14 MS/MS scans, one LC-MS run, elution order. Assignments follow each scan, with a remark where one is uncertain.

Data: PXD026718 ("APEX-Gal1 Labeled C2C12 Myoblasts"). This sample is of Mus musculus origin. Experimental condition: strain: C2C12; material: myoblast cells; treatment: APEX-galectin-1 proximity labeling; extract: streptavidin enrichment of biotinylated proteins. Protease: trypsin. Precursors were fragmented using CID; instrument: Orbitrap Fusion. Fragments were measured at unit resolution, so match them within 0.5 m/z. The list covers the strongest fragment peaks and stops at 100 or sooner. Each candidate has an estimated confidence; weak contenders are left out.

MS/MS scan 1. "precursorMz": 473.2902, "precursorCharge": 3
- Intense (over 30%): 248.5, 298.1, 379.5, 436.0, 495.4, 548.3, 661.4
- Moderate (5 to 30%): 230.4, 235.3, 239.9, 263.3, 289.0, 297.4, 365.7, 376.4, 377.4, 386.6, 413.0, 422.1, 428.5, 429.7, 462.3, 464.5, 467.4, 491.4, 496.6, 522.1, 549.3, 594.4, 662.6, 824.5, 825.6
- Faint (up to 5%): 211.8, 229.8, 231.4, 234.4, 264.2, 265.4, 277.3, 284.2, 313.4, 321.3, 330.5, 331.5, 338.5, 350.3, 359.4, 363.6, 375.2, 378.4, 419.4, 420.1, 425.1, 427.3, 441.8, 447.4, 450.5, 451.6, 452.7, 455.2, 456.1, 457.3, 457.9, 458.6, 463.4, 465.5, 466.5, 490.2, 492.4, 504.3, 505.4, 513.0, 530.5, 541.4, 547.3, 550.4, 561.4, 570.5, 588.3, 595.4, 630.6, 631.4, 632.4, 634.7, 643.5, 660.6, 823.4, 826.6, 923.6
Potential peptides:
* K[TMT6plex]HVYLGDK[TMT6plex] 0.75
* [TMT6plex]-KHVYLGDK[TMT6plex] 0.20
From protein: Integrin alpha-5 (Itga5, P11688) | Measured neutral mass: 1416.849 Da
Peaks accounted for for the leading candidate: 376.4 = y1+, 491.4 = y2+, 548.3 = y3+, 661.4 = y4+, 824.5 = y5+, 413.0 = y5++, 923.6 = y6+, 462.3 = y6++, 495.4 = b2+, 248.5 = b2++, 594.4 = b3+, 298.1 = b3++, 379.5 = b4++, 436.0 = b5++, 464.5 = b6++, 522.1 = b7++ or y7-H2O++, 377.4 = y1+ 13C, 492.4 = y2+ 13C, 549.3 = y3+ 13C, 595.4 = b3+ 13C, 662.6 = y4+ 13C, 825.6 = y5+ 13C

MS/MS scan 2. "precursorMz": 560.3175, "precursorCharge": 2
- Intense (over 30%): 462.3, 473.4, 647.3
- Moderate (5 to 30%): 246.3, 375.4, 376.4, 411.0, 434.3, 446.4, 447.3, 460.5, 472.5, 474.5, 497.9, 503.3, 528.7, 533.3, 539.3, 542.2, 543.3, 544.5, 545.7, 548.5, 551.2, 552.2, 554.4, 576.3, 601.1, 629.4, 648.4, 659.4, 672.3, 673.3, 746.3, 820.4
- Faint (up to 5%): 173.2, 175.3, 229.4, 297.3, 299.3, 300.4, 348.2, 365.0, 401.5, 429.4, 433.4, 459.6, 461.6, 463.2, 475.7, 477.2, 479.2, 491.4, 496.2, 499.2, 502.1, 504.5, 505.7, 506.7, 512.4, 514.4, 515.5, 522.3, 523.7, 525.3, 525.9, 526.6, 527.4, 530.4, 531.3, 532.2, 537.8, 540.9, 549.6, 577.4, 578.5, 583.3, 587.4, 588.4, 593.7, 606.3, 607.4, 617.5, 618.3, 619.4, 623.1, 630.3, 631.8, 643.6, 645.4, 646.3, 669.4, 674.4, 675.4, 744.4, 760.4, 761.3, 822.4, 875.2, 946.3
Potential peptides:
* SLVM[Oxidation]EAPK[TMT6plex] 0.99
PTMs: oxidation on M4 and a TMT 6/10/11-plex tag on K8 | Elemental formula: C46[13C]4H87N10[15N]O15S | Backbone bonds with an ion: 6 of 7 | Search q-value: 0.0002 | From protein: Delta-sarcoglycan (Sgcd, P82347) | Measured neutral mass: 1118.620 Da
Peaks accounted for: 376.4 = y1+, 473.4 = y2+, 544.5 = y3+, 673.3 = y4+, 820.4 = y5+, 411.0 = y5++, 460.5 = y6++, 447.3 = b4+, 576.3 = b5+, 647.3 = b6+, 744.4 = b7+, 629.4 = b6-H2O+, 551.2 = prec-H2O++, 474.5 = y2+ 13C, 577.4 = b5+ 13C, 630.3 = b6-H2O+ 13C, 648.4 = b6+ 13C, 674.4 = y4+ 13C

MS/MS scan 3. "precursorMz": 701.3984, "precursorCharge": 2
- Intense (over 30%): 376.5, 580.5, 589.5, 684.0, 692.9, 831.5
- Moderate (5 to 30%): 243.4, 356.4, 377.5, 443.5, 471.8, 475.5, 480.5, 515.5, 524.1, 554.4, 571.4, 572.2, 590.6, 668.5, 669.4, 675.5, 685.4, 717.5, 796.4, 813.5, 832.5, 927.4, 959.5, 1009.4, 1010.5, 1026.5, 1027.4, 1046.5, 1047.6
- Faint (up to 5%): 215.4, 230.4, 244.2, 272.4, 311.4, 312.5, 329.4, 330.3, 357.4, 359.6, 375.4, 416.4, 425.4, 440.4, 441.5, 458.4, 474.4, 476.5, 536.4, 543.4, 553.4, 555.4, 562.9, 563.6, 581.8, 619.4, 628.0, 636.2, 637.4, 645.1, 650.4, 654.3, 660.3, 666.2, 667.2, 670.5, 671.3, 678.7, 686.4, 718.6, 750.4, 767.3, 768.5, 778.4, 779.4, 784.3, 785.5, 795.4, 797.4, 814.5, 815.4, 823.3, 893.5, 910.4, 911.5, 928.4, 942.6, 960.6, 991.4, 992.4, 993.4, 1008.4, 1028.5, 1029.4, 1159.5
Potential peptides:
* LELSQNQNVK[TMT6plex] 0.99
PTMs: a TMT 6/10/11-plex tag on K10 | Elemental formula: C57[13C]4H105N16[15N]O20 | Backbone bonds with an ion: 8 of 9 | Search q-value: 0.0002 | From protein: Transferrin receptor protein 1 (Tfrc, Q62351) | Measured neutral mass: 1400.782 Da
Peaks accounted for: 376.5 = y1+, 475.5 = y2+, 589.5 = y3+, 717.5 = y4+, 831.5 = y5+, 416.4 = y5++, 959.5 = y6+, 1046.5 = y7+, 524.1 = y7++, 580.5 = y8++, 243.4 = b2+, 356.4 = b3+, 443.5 = b4+, 571.4 = b5+, 685.4 = b6+, 813.5 = b7+, 927.4 = b8+, 1026.5 = b9+, 458.4 = y2-NH3+, 942.6 = y6-NH3+, 425.4 = b4-H2O+, 553.4 = b5-H2O+, 554.4 = b5-NH3+, 668.5 = b6-NH3+, 795.4 = b7-H2O+, 796.4 = b7-NH3+, 910.4 = b8-NH3+, 1009.4 = b9-NH3+, 357.4 = b3+ 13C, 377.5 = y1+ 13C, 476.5 = y2+ 13C, 555.4 = b5-NH3+ 13C, 590.6 = y3+ 13C, 669.4 = b6-NH3+ 13C, 686.4 = b6+ 13C, 718.6 = y4+ 13C, 797.4 = b7-NH3+ 13C, 832.5 = y5+ 13C, 911.5 = b8-NH3+ 13C, 928.4 = b8+ 13C, 960.6 = y6+ 13C, 1010.5 = b9-NH3+ 13C, 1027.4 = b9+ 13C, 1047.6 = y7+ 13C

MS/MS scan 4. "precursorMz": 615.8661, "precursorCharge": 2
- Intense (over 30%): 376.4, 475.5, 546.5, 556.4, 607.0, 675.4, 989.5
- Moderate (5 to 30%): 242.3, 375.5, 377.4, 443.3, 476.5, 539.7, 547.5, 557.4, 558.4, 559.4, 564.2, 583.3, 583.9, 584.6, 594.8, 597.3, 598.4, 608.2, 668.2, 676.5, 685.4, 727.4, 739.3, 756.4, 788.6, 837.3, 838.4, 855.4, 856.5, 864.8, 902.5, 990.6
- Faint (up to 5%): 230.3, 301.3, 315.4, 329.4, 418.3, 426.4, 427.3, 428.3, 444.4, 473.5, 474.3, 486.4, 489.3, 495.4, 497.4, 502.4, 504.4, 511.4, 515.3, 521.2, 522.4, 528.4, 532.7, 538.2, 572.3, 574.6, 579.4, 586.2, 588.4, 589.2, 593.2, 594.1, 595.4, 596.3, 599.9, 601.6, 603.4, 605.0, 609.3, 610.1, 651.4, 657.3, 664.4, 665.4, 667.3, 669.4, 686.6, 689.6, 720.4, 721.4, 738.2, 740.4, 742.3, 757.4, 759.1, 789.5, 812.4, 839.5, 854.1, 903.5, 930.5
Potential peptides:
* LQSNIEAVK[TMT6plex] 0.99
PTMs: a TMT 6/10/11-plex tag on K9 | Elemental formula: C51[13C]4H96N13[15N]O17 | Backbone bonds with an ion: 7 of 8 | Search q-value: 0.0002 | From protein: Myoferlin (Myof, Q69ZN7) | Measured neutral mass: 1229.718 Da
Peaks accounted for: 376.4 = y1+, 475.5 = y2+, 546.5 = y3+, 675.4 = y4+, 788.6 = y5+, 902.5 = y6+, 989.5 = y7+, 242.3 = b2+, 443.3 = b4+, 556.4 = b5+, 685.4 = b6+, 756.4 = b7+, 855.4 = b8+, 739.3 = b7-NH3+, 838.4 = b8-NH3+, 301.3 = a3+, 607.0 = prec-H2O++, 377.4 = y1+ 13C, 476.5 = y2+ 13C, 547.5 = y3+ 13C, 557.4 = b5+ 13C, 676.5 = y4+ 13C, 740.4 = b7-NH3+ 13C, 757.4 = b7+ 13C, 789.5 = y5+ 13C, 839.5 = b8-NH3+ 13C, 856.5 = b8+ 13C, 903.5 = y6+ 13C, 990.6 = y7+ 13C

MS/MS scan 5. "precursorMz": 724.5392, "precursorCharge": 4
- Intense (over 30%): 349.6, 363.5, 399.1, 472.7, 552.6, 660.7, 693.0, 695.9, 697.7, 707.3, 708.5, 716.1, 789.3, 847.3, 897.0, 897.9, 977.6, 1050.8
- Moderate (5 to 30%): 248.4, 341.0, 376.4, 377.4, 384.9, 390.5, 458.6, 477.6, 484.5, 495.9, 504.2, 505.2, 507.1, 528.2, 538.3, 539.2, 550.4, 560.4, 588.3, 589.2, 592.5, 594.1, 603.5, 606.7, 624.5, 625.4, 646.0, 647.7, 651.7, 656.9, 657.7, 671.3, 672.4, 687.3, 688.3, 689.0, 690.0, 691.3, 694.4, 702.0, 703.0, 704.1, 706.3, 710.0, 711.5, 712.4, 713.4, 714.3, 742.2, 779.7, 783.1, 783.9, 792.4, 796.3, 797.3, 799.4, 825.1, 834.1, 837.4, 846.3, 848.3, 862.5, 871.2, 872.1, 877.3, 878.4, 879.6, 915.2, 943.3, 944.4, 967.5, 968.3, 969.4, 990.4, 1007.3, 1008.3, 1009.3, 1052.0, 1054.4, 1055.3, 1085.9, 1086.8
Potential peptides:
* [TMT6plex]-C[Carbamidomethyl]SQ[Ammonia-loss]HAFC[Carbamidomethyl]TDYTTGFC[Carbamidomethyl]C[Carbamidomethyl]HC[Carbamidomethyl]QSR 0.70
* another sequence or form 0.30
Measured neutral mass: 2894.128 Da
Peaks accounted for: 550.4 = y4+, 687.3 = y5+, 847.3 = y6+, 1007.3 = y7+, 504.2 = y7++, 656.9 = y10++, 707.3 = y11++, 789.3 = y12++, 846.3 = y13++, 897.0 = y14++, 1050.8 = y16++, 1085.9 = y17++, 588.3 = b3+, 363.5 = b4++, 796.3 = b5+, 399.1 = b5++, 943.3 = b6+, 472.7 = b6++, 552.6 = b7++, 660.7 = b9++, 792.4 = b11++, 647.7 = y10-H2O++, 589.2 = b3+ 13C, 848.3 = y6+ 13C, 944.4 = b6+ 13C, 1008.3 = y7+ 13C

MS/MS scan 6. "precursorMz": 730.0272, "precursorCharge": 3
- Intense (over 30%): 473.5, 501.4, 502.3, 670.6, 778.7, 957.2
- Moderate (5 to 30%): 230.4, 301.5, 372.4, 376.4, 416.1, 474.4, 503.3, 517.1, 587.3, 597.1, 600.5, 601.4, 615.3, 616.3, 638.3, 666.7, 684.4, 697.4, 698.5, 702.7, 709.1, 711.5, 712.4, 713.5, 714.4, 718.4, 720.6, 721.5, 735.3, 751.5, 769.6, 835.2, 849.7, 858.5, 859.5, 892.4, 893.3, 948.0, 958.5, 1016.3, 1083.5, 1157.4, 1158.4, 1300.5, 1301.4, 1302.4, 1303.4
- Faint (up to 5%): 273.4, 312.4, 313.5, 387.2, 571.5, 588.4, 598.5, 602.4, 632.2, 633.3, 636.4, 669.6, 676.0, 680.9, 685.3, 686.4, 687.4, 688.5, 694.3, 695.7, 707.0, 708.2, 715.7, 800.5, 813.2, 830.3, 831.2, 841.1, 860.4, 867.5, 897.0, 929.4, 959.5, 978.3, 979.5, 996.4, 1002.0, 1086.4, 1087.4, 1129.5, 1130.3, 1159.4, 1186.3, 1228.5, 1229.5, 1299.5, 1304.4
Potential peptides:
* EM[Oxidation]QDLSEFC[Carbamidomethyl]SDK[TMT6plex]PK[TMT6plex] 0.99
PTMs: oxidation on M2, carbamidomethylation on C9, a TMT 6/10/11-plex tag on K12 and a TMT 6/10/11-plex tag on K14 | Elemental formula: C87[13C]8H152N20[15N]2O32S2 | Backbone bonds with an ion: 9 of 13 | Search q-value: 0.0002 | From protein: PAT complex subunit CCDC47 (Ccdc47, Q9D024) | Measured neutral mass: 2187.060 Da
Peaks accounted for: 376.4 = y1+, 473.5 = y2+, 416.1 = y3++, 517.1 = y5++, 597.1 = y6++, 670.6 = y7++, 735.3 = y8++, 778.7 = y9++, 835.2 = y10++, 720.6 = b6+, 858.5 = b12++, 502.3 = b4-H2O+, 849.7 = b7+ or b12-H2O++, 474.4 = y2+ 13C, 721.5 = b6+ 13C

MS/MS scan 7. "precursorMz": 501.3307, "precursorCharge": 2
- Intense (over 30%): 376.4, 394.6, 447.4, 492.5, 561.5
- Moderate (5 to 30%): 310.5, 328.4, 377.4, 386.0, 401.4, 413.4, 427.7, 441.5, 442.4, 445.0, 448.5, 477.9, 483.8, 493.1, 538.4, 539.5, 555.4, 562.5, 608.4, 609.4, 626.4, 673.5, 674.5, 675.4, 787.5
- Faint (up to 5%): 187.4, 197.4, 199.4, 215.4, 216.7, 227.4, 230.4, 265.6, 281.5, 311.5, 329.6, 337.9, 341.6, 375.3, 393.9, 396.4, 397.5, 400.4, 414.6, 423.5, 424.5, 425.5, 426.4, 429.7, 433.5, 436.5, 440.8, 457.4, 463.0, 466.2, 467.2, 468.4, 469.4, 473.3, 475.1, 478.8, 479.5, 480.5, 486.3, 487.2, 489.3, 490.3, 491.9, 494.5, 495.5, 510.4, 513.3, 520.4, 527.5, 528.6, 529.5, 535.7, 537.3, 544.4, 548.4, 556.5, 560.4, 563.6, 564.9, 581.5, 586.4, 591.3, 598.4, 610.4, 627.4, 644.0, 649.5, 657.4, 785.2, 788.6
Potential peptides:
* LTLLNAK[TMT6plex] 0.99
PTMs: a TMT 6/10/11-plex tag on K7 | Elemental formula: C43[13C]4H85N10[15N]O12 | Backbone bonds with an ion: 5 of 6 | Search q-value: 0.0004 | From protein: Mimecan (Ogn, Q62000) | Measured neutral mass: 1000.647 Da
Peaks accounted for: 376.4 = y1+, 447.4 = y2+, 561.5 = y3+, 674.5 = y4+, 787.5 = y5+, 394.6 = y5++, 215.4 = b2+, 328.4 = b3+, 441.5 = b4+, 555.4 = b5+, 626.4 = b6+, 310.5 = b3-H2O+, 423.5 = b4-H2O+, 538.4 = b5-NH3+, 609.4 = b6-NH3+, 413.4 = a4+, 492.5 = prec-H2O++, 377.4 = y1+ 13C, 442.4 = b4+ 13C, 448.5 = y2+ 13C, 539.5 = b5-NH3+ 13C, 556.5 = b5+ 13C, 562.5 = y3+ 13C, 610.4 = b6-NH3+ 13C, 627.4 = b6+ 13C, 675.4 = y4+ 13C, 788.6 = y5+ 13C

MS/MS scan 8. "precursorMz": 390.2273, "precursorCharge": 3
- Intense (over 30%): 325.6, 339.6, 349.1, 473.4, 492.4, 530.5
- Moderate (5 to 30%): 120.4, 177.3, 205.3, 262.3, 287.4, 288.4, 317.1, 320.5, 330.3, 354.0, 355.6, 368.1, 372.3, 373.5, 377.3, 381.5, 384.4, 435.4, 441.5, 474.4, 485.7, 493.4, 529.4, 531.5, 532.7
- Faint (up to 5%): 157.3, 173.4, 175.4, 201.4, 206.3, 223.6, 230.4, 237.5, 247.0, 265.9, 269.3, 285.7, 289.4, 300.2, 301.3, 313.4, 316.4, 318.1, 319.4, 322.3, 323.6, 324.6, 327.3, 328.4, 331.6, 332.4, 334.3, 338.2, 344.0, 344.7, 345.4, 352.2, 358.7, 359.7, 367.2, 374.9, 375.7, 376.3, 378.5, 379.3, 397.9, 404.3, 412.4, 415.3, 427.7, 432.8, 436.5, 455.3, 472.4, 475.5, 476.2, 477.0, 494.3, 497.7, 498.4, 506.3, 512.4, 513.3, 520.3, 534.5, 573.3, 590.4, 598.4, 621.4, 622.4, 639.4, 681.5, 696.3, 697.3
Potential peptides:
* DK[TMT6plex]GFGFIR 0.95
PTMs: a TMT 6/10/11-plex tag on K2 | Elemental formula: C52[13C]4H86N13[15N]O13 | Backbone bonds with an ion: 5 of 7 | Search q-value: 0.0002 | From protein: Non-POU domain-containing octamer-binding protein (Nono, Q99K48) | Measured neutral mass: 1167.660 Da
Peaks accounted for: 288.4 = y2+, 435.4 = y3+, 492.4 = y4+, 639.4 = y5+, 320.5 = y5++, 349.1 = y6++, 473.4 = b2+, 530.5 = b3+, 339.6 = b4++, 368.1 = b5++, 512.4 = b3-H2O+, 330.3 = b4-H2O++, 384.4 = prec-H2O+++, 120.4 = imm. F, 436.5 = y3+ 13C, 474.4 = b2+ 13C, 493.4 = y4+ 13C, 513.3 = b3-H2O+ 13C, 531.5 = b3+ 13C

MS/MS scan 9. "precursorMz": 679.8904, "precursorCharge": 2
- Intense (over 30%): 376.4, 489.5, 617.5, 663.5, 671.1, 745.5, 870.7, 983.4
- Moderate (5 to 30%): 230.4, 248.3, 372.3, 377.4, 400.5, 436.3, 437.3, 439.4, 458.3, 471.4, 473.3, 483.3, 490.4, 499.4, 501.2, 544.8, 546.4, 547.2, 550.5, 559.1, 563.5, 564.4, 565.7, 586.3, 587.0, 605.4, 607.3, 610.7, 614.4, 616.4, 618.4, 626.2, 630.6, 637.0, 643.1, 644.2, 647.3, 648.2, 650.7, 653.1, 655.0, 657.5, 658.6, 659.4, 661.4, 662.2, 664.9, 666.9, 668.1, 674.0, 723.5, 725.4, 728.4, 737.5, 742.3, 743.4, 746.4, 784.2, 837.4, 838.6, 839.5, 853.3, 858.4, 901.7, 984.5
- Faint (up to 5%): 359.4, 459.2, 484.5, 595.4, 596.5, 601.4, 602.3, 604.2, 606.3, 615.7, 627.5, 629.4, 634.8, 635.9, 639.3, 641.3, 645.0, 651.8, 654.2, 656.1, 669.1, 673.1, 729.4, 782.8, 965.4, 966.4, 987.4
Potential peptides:
* LEEELQQLK[TMT6plex] 0.99
PTMs: a TMT 6/10/11-plex tag on K9 | Elemental formula: C57[13C]4H104N13[15N]O20 | Backbone bonds with an ion: 7 of 8 | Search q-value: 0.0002 | From protein: Cytoskeleton-associated protein 4 (Ckap4, Q8BMK4) | Measured neutral mass: 1357.766 Da
Peaks accounted for: 376.4 = y1+, 489.5 = y2+, 617.5 = y3+, 745.5 = y4+, 858.4 = y5+, 559.1 = y7++, 372.3 = b3+, 501.2 = b4+, 614.4 = b5+, 742.3 = b6+, 870.7 = b7+, 983.4 = b8+, 471.4 = y2-H2O+, 728.4 = y4-NH3+, 483.3 = b4-H2O+, 725.4 = b6-NH3+, 671.1 = prec-H2O++, 377.4 = y1+ 13C, 490.4 = y2+ 13C, 618.4 = y3+ 13C, 743.4 = b6+ 13C, 746.4 = y4+ 13C, 984.5 = b8+ 13C

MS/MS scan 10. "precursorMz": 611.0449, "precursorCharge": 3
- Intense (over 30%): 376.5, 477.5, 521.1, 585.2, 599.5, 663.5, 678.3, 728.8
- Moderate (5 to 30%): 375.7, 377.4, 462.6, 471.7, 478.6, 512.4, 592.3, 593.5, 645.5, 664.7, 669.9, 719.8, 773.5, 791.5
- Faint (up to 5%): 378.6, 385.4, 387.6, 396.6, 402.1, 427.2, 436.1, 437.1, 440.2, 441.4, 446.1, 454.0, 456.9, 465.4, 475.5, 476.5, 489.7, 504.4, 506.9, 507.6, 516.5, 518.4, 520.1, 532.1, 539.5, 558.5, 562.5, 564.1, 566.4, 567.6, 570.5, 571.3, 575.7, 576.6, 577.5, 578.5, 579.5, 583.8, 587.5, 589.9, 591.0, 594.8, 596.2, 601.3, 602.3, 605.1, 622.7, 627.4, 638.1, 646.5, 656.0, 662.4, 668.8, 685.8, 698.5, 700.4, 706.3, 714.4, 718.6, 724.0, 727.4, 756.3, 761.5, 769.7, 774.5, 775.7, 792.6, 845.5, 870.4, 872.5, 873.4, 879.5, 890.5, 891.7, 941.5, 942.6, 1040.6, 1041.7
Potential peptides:
* K[TMT6plex]LQVATAVQWTK[TMT6plex] 0.95
PTMs: a TMT 6/10/11-plex tag on K1 and a TMT 6/10/11-plex tag on K12 | Elemental formula: C79[13C]8H145N19[15N]2O21 | Backbone bonds with an ion: 8 of 11 | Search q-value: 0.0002 | From protein: Integrin alpha-5 (Itga5, P11688) | Measured neutral mass: 1830.113 Da
Peaks accounted for: 376.5 = y1+, 477.5 = y2+, 663.5 = y3+, 791.5 = y4+, 890.5 = y5+, 599.5 = b3+, 769.7 = b5+, 436.1 = b6++, 521.1 = b8++, 585.2 = b9++, 678.3 = b10++, 728.8 = b11++, 645.5 = y3-H2O+, 462.6 = b7-H2O++, 471.7 = b7++ or b2+, 719.8 = b11-H2O++ or b11-NH3++, 377.4 = y1+ 13C, 478.6 = y2+ 13C, 792.6 = y4+ 13C

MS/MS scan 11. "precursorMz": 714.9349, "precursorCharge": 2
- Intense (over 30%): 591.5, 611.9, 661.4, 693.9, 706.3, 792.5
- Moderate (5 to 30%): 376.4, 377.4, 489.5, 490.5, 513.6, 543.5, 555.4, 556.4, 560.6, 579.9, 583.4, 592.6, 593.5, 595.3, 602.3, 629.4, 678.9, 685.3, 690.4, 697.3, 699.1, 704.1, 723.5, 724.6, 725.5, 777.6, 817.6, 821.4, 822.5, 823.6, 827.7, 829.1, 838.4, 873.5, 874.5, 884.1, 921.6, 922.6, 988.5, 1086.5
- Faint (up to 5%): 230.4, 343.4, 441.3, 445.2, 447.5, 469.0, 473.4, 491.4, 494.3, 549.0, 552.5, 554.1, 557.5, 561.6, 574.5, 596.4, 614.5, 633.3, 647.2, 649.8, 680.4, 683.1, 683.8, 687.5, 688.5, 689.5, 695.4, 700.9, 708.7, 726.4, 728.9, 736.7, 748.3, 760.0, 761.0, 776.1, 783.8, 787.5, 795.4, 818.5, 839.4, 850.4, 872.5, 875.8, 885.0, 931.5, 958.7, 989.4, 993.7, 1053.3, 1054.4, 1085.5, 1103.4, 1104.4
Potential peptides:
* LIVDGNLLTNK[TMT6plex] 0.99
PTMs: a TMT 6/10/11-plex tag on K11 | Elemental formula: C61[13C]4H114N15[15N]O19 | Backbone bonds with an ion: 5 of 10 | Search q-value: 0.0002 | From protein: Leucine-rich repeat transmembrane protein FLRT2 (Flrt2, Q8BLU0) | Measured neutral mass: 1427.855 Da
Peaks accounted for: 376.4 = y1+, 591.5 = y3+, 817.6 = y5+, 602.3 = y9++, 441.3 = b4+, 821.4 = b8-NH3+, 921.6 = b9-H2O+, 922.6 = b9-NH3+, 706.3 = prec-H2O++, 377.4 = y1+ 13C, 592.6 = y3+ 13C, 818.5 = y5+ 13C

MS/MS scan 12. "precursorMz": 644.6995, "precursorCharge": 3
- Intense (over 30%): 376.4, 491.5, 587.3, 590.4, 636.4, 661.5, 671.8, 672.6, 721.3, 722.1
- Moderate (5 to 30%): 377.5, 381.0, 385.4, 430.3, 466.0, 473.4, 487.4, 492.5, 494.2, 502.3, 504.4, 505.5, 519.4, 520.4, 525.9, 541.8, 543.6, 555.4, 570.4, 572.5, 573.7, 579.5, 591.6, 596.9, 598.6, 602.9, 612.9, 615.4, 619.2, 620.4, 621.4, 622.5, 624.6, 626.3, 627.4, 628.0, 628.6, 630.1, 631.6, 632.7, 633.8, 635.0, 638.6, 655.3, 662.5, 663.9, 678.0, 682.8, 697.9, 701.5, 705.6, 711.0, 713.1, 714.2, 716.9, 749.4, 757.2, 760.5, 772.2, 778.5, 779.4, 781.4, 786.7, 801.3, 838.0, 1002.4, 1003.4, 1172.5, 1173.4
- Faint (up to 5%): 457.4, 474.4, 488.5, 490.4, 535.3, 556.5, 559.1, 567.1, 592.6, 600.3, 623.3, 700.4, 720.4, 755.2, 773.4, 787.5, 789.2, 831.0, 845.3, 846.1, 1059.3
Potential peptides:
* ISATQSDSLVGIVAVDK[TMT6plex] 0.99
PTMs: a TMT 6/10/11-plex tag on K17 | Elemental formula: C81[13C]4H147N20[15N]O29 | Backbone bonds with an ion: 7 of 16 | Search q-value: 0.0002 | From protein: CD109 antigen (Cd109, Q8R422) | Measured neutral mass: 1931.077 Da
Peaks accounted for: 376.4 = y1+, 491.5 = y2+, 590.4 = y3+, 661.5 = y4+, 760.5 = y5+, 466.0 = y7++, 615.4 = y10++, 636.4 = b13++, 671.8 = b14++, 721.3 = b15++, 779.4 = b16++, 473.4 = y2-H2O+ or a5+, 377.5 = y1+ 13C, 492.5 = y2+ 13C, 591.6 = y3+ 13C, 662.5 = y4+ 13C

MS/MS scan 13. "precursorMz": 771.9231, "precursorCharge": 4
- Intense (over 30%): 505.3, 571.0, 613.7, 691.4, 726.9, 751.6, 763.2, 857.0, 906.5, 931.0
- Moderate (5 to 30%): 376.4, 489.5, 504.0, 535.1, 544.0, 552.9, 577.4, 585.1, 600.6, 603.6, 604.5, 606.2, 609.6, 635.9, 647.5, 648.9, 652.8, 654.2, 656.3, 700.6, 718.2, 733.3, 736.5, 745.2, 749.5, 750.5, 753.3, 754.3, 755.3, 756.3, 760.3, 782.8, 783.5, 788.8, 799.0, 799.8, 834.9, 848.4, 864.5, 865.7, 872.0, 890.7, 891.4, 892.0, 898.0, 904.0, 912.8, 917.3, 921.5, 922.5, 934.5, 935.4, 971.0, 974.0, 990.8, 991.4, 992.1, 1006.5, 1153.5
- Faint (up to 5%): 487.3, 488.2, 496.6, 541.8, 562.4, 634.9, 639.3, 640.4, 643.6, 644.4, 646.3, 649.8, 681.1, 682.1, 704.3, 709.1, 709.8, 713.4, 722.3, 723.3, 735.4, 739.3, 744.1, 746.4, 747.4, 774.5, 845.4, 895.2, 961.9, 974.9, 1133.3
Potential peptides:
* K[TMT6plex]QDTTSTIISIASNVAGHPLVWDFVR 0.40
* another sequence or form 0.60
Measured neutral mass: 3083.663 Da
Peaks accounted for: 722.3 = y5+, 613.7 = y10++, 504.0 = y13+++, 799.0 = y14++, 834.9 = y15++, 745.2 = b12++, 971.0 = b25+++, 921.5 = b16-H2O++, 934.5 = y7+ or y17++, 991.4 = b7+ or y18++

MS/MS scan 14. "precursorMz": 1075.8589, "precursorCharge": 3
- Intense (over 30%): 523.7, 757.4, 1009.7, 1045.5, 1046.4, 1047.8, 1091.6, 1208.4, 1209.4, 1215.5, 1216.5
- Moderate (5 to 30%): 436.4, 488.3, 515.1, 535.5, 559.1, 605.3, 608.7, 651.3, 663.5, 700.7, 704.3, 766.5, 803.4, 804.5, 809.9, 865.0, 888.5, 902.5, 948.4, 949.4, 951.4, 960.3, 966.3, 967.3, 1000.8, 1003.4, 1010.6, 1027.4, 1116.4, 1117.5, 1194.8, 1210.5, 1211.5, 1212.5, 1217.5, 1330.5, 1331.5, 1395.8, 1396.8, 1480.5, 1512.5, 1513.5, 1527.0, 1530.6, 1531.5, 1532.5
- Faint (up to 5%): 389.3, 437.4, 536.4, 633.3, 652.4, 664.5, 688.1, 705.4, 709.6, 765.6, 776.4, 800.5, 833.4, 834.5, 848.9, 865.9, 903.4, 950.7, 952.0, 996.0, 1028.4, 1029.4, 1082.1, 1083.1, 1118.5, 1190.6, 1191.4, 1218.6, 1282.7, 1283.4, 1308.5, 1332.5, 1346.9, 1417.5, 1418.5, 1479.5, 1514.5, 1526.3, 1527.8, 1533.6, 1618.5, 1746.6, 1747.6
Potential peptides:
* [TMT6plex]-ATLDEEDLVDSLSEGDVYPN[Deamidated]GLQVNFR 0.95
PTMs: a TMT 6/10/11-plex tag on the N-terminus and deamidation on N20 | Elemental formula: C137[13C]4H218N33[15N]O52 | Backbone bonds with an ion: 15 of 26 | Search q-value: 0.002 | From protein: Endothelin-converting enzyme 1 (Ece1, Q4PZA2) | Measured neutral mass: 3224.555 Da
Peaks accounted for: 776.4 = y6+, 833.4 = y7+, 1045.5 = y9+, 523.7 = y9++, 1208.4 = y10+, 1479.5 = y13+, 888.5 = b6+, 1003.4 = b7+, 1116.4 = b8+, 1215.5 = b9+, 1330.5 = b10+, 1417.5 = b11+, 1530.6 = b12+, 902.5 = b15++, 960.3 = b16++, 1009.7 = b17++, 1395.8 = b24++, 1027.4 = y9-H2O+, 948.4 = y8+ or y17++, 1000.8 = b17-H2O++ or b17-NH3++, 1117.5 = b8+ 13C, 1216.5 = b9+ 13C, 1331.5 = b10+ 13C, 1418.5 = b11+ 13C, 1531.5 = b12+ 13C